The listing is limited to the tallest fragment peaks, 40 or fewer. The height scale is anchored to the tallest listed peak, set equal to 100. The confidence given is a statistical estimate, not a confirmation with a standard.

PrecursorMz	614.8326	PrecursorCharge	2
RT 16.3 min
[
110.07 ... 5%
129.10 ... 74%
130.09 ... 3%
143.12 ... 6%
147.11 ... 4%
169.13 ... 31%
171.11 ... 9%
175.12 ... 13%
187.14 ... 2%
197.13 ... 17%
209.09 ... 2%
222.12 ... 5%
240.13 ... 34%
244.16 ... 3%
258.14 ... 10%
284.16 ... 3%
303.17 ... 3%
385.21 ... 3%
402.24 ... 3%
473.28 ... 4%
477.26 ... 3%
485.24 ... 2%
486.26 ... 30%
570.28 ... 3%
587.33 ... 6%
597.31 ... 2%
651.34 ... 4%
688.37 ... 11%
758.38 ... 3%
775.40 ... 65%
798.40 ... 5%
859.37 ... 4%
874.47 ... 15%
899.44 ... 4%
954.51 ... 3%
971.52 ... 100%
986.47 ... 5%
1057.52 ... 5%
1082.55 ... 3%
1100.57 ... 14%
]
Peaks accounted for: y1 at 175.12, y2 at 303.17, y3 at 402.24, y4 at 473.28, y5 at 587.33, y6 at 688.37, y7 at 775.40, y8 at 874.47, y9 at 971.52, y9(2+) at 486.26, y10 at 1100.57, b2 at 258.14, y3-NH3 at 385.21, y7-NH3 at 758.38, y9-H2O(2+) at 477.26, y10-H2O at 1082.55, b2-H2O at 240.13, int AV-CO at 143.12, int PV-CO at 169.13, int AV at 171.11, int PV at 197.13, int PVS at 284.16, int PVSTNA at 570.28
Hits:
* KEPVSTNAVQR (high, 99%)
Mods: none | Share of listed intensity explained: 75% | Bonds covered: 10 of 10 | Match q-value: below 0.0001 | Organism: Homo sapiens | Observed mass: 1227.651 Da | Order taken from the database: none

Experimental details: Species sampled: Homo sapiens. Conditions of this sample: strain: A549; material: cell lysate immunoprecipitate; extract: anti-FLAG immunoprecipitation. Enzymatic digestion was performed using trypsin. Instrument and fragmentation method: Orbitrap Exploris 480, HCD.